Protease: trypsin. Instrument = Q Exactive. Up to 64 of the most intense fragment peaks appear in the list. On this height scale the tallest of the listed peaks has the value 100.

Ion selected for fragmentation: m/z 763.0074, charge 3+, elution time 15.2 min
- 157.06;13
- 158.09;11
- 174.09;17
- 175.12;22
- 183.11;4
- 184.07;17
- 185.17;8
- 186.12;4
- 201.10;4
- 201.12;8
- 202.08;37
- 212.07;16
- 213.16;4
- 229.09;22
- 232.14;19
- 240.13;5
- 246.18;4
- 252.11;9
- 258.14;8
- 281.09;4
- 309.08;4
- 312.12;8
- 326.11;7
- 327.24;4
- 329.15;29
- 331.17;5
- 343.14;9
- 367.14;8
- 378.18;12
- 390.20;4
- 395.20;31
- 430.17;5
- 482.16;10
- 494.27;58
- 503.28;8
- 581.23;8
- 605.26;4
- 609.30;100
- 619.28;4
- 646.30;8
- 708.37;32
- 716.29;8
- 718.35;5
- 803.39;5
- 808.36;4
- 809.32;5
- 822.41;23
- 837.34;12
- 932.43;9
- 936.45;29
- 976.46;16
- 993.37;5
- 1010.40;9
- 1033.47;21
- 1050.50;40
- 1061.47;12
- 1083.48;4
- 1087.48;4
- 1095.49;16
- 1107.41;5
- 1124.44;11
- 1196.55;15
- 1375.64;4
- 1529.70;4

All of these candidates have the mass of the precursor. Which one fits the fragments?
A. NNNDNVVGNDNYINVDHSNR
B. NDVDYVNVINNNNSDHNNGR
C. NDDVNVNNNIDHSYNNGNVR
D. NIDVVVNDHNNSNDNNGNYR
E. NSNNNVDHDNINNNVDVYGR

Option: E; peptide: NSNNNVDHDNINNNVDVYGR. The counts of b and y ions that match are 3 for A, 3 for B, 1 for C, 1 for D and 14 for E.

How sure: 99%
What each peak is: 158.09 -> y1-17 | 174.09 -> a2 | 175.12 -> y1 | 184.07 -> b2-18 | 201.10 -> int. NN-28 | 202.08 -> b2 | 229.09 -> int. NN | 232.14 -> y2 | 329.15 -> int. NVD | 343.14 -> int. NNN | 367.14 -> int. HDN | 378.18 -> y3-17 | 395.20 -> y3 | 430.17 -> b4 | 482.16 -> int. DHDN | 494.27 -> y4 | 609.30 -> y5 | 708.37 -> y6 | 822.41 -> y7 | 936.45 -> y8 | 993.37 -> b9-17 | 1010.40 -> b9 | 1033.47 -> y9-17 | 1050.50 -> y9 | 1107.41 -> b10-17 | 1124.44 -> b10 | 1375.64 -> y12-17 | 1529.70 -> y13